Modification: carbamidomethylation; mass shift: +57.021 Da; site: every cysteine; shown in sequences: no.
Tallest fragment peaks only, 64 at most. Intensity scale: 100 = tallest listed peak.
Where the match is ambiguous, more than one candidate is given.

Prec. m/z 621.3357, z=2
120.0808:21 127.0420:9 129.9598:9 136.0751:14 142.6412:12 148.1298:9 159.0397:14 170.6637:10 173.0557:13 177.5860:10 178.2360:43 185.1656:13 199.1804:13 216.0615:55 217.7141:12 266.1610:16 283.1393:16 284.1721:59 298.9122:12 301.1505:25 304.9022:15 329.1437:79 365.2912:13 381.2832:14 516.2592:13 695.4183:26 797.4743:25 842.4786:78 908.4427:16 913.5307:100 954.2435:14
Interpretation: [Carbamyl]-DGLAFNAIIHK [probable, 85%]
Mods: carbamylation on the N-terminus
Chemical formula: C56H88N16O16
Monoisotopic mass: 1240.6564 Da
Matched intensity: 61%
Neutral mass: 1240.657 Da
Residues the ladder does not order: N6-I9, H10-K11
Peak assignments:
* 913.53 = y8
* 329.14 = b3
* 842.48 = y7
* 284.17 = y2
* 216.06 = b2
* 695.42 = y6
* 301.15 = a3
* 120.08 = F immonium
* 266.16 = y2-H2O
* 159.04 = b1

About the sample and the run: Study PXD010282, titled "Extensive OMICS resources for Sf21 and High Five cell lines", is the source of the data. Organisms in this study: Spodoptera frugiperda and Trichoplusia ni. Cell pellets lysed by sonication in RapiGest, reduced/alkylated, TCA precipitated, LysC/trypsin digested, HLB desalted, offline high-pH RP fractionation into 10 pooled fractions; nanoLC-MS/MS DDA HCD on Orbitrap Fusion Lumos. Conditions of this sample: strain: High Five; material: cells; extract: tryptic peptides, high pH reversed-phase prefractionated; method: MaxQuant Andromeda peak list, HCD FTMS. Digestion enzyme: trypsin. The software merged each recognised isotope cluster into one peak at charge 1.